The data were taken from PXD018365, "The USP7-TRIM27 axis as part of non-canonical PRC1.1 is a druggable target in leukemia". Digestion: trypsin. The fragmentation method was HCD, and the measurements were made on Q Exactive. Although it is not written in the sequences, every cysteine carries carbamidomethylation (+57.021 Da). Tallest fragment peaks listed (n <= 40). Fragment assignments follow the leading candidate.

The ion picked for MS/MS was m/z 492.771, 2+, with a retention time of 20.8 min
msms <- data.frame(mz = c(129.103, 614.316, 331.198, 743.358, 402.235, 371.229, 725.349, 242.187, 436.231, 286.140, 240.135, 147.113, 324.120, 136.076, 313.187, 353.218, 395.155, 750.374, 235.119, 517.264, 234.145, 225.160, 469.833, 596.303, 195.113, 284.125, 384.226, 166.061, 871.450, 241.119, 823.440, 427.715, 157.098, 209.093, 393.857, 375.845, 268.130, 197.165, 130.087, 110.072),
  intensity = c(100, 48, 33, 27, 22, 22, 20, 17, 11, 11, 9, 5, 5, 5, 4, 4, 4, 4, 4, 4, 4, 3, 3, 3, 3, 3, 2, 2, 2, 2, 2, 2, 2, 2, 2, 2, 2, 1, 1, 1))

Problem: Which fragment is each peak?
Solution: 147.113 is y1, 234.145 is y2, 331.198 is y3, 402.235 is y4, 517.264 is y5, 614.316 is y6, 743.358 is y7, 871.450 is y8, 436.231 is y8++, 242.187 is b2, 371.229 is b3, 129.103 is y1-H2O, 130.087 is y1-NH3, 313.187 is y3-H2O, 384.226 is y4-H2O, 596.303 is y6-H2O, 725.349 is y7-H2O, 427.715 is y8-NH3++, 225.160 is b2-NH3, 353.218 is b3-H2O, 284.125 is internal PDA

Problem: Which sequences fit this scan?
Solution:
1) LKEPDAPSK 0.99

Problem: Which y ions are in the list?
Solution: y1, y2, y3, y4, y5, y6, y7 and y8.

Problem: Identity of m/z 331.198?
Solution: Ion: y3. m/z: 331.198. Corresponds to the last 3 residues (PSK), charge 1+.

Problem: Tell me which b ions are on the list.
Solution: b2 and b3.

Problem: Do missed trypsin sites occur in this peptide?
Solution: missed=1; after K2.